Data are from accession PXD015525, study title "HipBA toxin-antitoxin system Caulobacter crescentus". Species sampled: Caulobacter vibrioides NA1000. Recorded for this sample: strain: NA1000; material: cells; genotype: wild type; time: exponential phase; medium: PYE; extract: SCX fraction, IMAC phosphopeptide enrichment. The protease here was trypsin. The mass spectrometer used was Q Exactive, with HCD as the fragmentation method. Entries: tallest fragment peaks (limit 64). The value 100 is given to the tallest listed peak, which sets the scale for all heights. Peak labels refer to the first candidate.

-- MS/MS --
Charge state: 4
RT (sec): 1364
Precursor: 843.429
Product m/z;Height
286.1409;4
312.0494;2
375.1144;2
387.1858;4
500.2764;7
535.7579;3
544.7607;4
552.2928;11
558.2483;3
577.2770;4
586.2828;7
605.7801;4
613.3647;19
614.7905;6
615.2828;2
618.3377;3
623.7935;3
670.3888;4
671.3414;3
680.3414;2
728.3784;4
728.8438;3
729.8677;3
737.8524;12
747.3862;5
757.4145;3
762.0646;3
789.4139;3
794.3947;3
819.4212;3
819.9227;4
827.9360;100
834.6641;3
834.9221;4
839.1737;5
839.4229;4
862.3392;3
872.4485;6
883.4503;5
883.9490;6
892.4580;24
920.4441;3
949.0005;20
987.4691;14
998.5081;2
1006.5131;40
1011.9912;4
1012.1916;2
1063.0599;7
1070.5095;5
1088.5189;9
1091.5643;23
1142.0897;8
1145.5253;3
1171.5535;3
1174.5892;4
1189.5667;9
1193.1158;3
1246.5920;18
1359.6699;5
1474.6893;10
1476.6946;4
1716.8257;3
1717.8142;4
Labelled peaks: int GLD 286.1409; int GSDD 375.1144; int TGLD 387.1858; b4 500.2764; b10-H2O 2+ 535.7579; b10 2+ 544.7607; y15 3+ 552.2928; b11-H2O 2+ 586.2828; b5 613.3647; b12-H2O 2+ 614.7905; b12-NH3 2+ 615.2828; y6 618.3377; b12 2+ 623.7935; b6 670.3888; y18 3+ 671.3414; b13 2+ 680.3414; b14-H2O 2+ 728.8438; y13 2+ 729.8677; b14 2+ 737.8524; y7 747.3862; b7 757.4145; b15 2+ 794.3947; y15-NH3 2+ 819.4212; y15-NH3 2+ isotope 819.9227; y15 2+ 827.9360; precursor-NH3 4+ 839.1737; precursor-NH3 4+ isotope 839.4229; b8 872.4485; y16-H2O 2+ 883.4503; y16-NH3 2+ 883.9490; y16 2+ 892.4580; y17 2+ 949.0005; b9 987.4691; y18 2+ 1006.5131; b19-H2O 2+ 1011.9912; y19 2+ 1063.0599; b10-H2O 1070.5095; b10 1088.5189; y20 2+ 1091.5643; y21 2+ 1142.0897; b11-H2O 1171.5535; y11 1174.5892; b11 1189.5667; b12 1246.5920; b13 1359.6699; b14 1474.6893; b16 1716.8257
Putative peptide: ERTLIGSDDTTGLDLEPVQRPSKDEAMAAVR (99%)
Elemental formula: C140H236N42O52S
Monoisotopic mass: 3369.6834 Da
Intensity explained: 89%
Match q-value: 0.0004
Source protein: GTP cyclohydrolase 1 (folE, Q9AAY3)
Position in protein: 7-37